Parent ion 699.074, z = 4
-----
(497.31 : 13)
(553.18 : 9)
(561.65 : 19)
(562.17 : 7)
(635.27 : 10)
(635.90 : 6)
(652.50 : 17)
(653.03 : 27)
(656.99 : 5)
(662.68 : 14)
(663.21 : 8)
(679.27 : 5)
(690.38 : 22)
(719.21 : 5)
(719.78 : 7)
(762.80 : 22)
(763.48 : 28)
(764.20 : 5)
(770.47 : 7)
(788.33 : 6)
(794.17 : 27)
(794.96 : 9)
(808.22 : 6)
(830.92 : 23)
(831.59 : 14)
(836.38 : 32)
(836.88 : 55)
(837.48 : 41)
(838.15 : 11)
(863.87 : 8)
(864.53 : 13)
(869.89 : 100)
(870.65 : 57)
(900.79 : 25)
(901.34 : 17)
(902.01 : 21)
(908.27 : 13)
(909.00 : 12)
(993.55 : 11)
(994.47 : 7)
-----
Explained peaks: 869.89 [y_23^3] | 837.48 [b_16^2] | 836.38 [y_14^2] | 794.17 [y_21^3] | 900.79 [y_15^2] | 762.80 [y_13^2] | 561.65 [b_11^2] | 497.31 [b_10^2] | 908.27 [y_7 or y_24^3] | 993.55 [y_17^2 or b_10] | 635.27 [b_12^2] | 770.47 [y_20^3] | 808.22 [b_8] | 679.27 [b_7]
Best hit: ADVQAHGEGQEFSITCLVDEEEMKK (99%)
Modified residues: none | Calculated monoisotopic mass: 2792.2633 Da | Explained intensity: 45% | Cleavages seen: 9 of 24 | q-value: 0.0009 | Protein match: Inter-alpha-trypsin inhibitor heavy chain H1 (ITIH1, P19827) | Protein positions: 525-549

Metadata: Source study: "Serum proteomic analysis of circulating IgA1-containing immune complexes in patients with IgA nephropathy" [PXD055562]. Species sampled: Homo sapiens. Protein digestion was performed with trypsin. Note that the instrument was LTQ Orbitrap Velos. Expect fragment mass errors of up to 0.5 m/z.